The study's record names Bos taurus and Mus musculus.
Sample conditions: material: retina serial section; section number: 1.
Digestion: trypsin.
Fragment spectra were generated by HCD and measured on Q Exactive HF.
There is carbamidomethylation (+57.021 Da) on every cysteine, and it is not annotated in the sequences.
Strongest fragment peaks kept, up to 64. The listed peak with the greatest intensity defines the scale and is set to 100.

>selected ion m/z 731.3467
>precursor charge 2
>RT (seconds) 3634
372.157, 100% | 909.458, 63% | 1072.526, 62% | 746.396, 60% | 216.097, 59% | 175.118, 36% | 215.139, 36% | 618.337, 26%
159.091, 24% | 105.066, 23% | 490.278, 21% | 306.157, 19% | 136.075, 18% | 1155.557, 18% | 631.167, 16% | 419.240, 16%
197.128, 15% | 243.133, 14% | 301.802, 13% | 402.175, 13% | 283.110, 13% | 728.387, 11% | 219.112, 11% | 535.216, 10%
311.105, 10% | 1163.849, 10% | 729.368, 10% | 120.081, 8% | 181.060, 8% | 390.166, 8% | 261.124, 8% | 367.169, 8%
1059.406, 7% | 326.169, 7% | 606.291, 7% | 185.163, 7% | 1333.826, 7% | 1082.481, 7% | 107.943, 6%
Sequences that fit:
  EIM(ox)YYQQALMR (confidence 99%)
Precursor mass error: -0.2 ppm; Share of listed intensity explained: 68%; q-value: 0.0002; From protein: Regulator of G-protein signaling 9 (Rgs9, O54828); Organism: Mus musculus; Residues the ladder does not order: E1-I2
Interpreted peaks: imm Y = 136.075, y1 = 175.118, a2 = 215.139, b2 = 243.133, int(IM(ox)) = 261.124, int(M(ox)Y-CO) = 283.110, y2 = 306.157, int(M(ox)Y) = 311.105, b3-CH4SO = 326.169, b3-H2O = 372.157, b3 = 390.166, y3 = 419.240, y4 = 490.278, b4-H2O = 535.216, y5 = 618.337, y6-NH3 = 729.368, y6 = 746.396, y7 = 909.458, y8 = 1072.526, y9-CH4SO = 1155.557